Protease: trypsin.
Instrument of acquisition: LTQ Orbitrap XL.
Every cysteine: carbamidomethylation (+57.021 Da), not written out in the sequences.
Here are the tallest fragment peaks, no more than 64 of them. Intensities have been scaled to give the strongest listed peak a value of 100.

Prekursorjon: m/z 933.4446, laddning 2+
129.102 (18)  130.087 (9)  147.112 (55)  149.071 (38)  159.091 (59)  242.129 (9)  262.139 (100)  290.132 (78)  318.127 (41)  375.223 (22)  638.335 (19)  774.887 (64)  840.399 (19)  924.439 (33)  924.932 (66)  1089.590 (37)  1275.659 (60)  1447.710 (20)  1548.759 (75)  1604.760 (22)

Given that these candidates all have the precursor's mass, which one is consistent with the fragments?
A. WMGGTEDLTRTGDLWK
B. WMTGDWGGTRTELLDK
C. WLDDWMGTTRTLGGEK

B fits best.

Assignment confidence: near certain, 99%
Fragment ions:
| m/z | ion |
|---|---|
| 147.112 | y1 |
| 262.139 | y2 |
| 375.223 | y3 |
| 1089.590 | y10 |
| 1275.659 | y11 |
| 638.335 | y11^2 |
| 1447.710 | y13 |
| 1548.759 | y14 |
| 774.887 | y14^2 |
| 840.399 | y15^2 |
| 318.127 | b2 |
| 1604.760 | b14 |
| 129.102 | y1-H2O |
| 130.087 | y1-NH3 |
| 290.132 | a2 |
| 924.439 | parent-H2O^2 |
| 924.932 | parent-NH3^2 |
| 159.091 | imm. W |